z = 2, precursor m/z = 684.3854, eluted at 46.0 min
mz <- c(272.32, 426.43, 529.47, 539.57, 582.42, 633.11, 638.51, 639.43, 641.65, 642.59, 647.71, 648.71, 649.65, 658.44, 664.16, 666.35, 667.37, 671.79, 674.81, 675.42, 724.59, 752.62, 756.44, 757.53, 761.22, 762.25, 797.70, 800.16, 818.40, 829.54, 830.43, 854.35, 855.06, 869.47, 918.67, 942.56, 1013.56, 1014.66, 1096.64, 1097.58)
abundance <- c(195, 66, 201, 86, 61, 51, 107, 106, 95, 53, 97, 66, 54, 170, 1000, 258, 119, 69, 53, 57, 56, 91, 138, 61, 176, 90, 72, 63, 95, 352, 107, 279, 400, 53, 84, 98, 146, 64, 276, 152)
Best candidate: LAGIAIGNGLTDPR, 0.90
PTMs: none | Monoisotopic mass: 1366.7569 Da | Share of listed intensity explained: 30% | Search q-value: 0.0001 | Order not shown by the fragments: L1-I4, G7-N8, G9-D12, P13-R14
Marked peaks:
  272.32 y2+
  426.43 b5+
  539.57 b6+
  658.44 y6+
  675.42 precursor-H2O++
  829.54 y8+
  830.43 y8+ isotope
  942.56 y9+
  1013.56 y10+
  1014.66 y10+ isotope
  1096.64 b12+
  1097.58 b12+ isotope

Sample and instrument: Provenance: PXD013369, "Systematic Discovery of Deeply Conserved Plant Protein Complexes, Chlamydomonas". The sample is from Chlamydomonas reinhardtii. The sample: run type: fraction series; material: whole cells; fraction: 50. Peptides were generated by digestion with trypsin. Tandem mass spectra were obtained by CID. The fragment scans are low resolution (about ±0.5 m/z).